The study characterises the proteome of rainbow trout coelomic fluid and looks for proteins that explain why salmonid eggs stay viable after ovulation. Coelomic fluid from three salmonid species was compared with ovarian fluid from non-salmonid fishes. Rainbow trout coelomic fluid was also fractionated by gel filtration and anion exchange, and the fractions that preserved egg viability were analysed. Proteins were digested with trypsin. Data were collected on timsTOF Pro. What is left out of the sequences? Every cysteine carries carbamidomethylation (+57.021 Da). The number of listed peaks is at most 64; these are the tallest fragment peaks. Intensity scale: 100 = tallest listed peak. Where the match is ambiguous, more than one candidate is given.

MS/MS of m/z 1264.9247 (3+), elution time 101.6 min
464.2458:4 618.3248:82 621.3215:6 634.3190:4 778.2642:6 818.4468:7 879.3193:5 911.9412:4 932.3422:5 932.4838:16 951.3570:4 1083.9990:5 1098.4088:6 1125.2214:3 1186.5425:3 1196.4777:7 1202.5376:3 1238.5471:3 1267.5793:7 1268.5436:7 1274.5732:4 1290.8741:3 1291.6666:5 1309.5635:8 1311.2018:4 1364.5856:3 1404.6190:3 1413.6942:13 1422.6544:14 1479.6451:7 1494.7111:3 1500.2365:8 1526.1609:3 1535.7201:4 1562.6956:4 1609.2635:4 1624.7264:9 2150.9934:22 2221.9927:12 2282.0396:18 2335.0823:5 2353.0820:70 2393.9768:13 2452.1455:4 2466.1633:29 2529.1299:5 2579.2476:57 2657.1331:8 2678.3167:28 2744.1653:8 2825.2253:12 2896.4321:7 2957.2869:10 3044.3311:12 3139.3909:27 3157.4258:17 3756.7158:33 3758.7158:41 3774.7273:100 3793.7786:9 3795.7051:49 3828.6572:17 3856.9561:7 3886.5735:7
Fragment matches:
m/z 778.2642: b8+
m/z 879.3193: b9+
m/z 932.3422: b10-H2O+
m/z 1196.4777: b12+
m/z 1309.5635: b13+
m/z 1422.6544: b14+
m/z 1535.7201: y14+
m/z 1624.7264: b16+
Peptide: GSDNDASMTAFVLIAMQEASSMCERSVNSLPGSMAK - 0.60; alternatively another sequence or form - 0.40
Observed mass: 3791.752 Da